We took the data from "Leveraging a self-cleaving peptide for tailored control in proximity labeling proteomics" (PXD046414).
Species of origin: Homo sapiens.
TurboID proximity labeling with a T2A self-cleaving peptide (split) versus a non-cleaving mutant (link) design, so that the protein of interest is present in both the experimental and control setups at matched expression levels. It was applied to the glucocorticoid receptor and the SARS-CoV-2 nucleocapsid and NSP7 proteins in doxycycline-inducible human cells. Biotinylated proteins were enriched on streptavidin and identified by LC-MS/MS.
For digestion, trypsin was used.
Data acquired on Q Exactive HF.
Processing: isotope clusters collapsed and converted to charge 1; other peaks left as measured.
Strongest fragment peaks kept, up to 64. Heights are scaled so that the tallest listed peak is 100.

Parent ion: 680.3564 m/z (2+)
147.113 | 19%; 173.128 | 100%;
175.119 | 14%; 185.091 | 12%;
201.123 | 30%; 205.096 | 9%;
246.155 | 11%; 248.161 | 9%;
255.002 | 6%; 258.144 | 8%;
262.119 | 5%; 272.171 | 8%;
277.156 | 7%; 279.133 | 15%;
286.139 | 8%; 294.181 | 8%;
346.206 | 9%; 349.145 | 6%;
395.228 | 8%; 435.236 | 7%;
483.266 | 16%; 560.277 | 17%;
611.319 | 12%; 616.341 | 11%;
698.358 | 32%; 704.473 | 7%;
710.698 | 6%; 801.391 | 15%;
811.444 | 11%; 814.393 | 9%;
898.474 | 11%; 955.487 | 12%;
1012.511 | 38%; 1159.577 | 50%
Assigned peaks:
- 147.113: y1
- 346.206: y3
- 483.266: y4
- 611.319: y6
- 698.358: y7
- 811.444: y8
- 898.474: y9
- 955.487: y10
- 1012.511: y11
- 1159.577: y12
- 201.123: b2
- 258.144: y2-17
- 173.128: a2
- 205.096: internal FG
- 262.119: internal FGG
Top candidate: TVFGGSLSGAHAQK, probability 99%
PTMs: none; Formula: C59H94N18O19; Calculated monoisotopic mass: 1358.6943 Da; Error: +2.9 ppm; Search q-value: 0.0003; Source protein: Propionyl-CoA carboxylase beta chain, mitochondrial (PCCB, P05166); Precursor neutral mass: 1358.698 Da